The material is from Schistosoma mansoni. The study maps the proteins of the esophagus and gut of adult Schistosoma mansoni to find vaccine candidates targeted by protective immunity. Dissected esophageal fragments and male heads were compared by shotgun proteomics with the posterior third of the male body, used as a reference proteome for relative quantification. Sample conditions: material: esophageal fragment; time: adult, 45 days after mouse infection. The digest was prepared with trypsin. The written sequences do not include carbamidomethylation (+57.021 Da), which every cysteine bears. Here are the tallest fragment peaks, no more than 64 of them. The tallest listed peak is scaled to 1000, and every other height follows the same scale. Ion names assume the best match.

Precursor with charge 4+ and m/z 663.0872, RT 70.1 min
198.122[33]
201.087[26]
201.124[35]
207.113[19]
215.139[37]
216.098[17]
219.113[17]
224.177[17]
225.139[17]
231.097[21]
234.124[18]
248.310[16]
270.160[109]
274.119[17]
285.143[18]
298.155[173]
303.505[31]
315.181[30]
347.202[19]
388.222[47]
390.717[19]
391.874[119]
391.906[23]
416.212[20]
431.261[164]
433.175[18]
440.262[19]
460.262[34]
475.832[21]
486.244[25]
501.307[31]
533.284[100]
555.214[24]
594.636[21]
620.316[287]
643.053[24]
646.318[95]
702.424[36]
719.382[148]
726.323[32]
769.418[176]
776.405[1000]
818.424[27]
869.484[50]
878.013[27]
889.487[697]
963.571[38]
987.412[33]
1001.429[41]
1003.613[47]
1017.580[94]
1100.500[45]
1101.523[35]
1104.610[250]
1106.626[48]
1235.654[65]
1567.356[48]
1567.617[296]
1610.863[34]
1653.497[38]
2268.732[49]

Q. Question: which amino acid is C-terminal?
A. R, arginine.

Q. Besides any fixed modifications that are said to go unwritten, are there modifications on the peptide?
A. Modifications to report: none.

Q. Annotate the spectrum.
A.
m/z 201.12: LS internal
m/z 274.12: SW internal
m/z 298.16: b2-NH3+
m/z 315.18: b2+
m/z 347.20: y3+
m/z 533.28: y4+
m/z 594.64: y16+++
m/z 620.32: y5+
m/z 719.38: y6+
m/z 776.41: y7+
m/z 889.49: y8+
m/z 1017.58: y9+
m/z 1104.61: y10+
m/z 1235.65: y11+

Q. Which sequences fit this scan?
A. WKLSESHNFDAVMSKLGVSWATR
Confidence in the match: 0.99
Lower-ranked matches: none in contention

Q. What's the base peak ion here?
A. m/z 776.405 is due to y7+, that is, the last 7 residues (GVSWATR), charge 1+.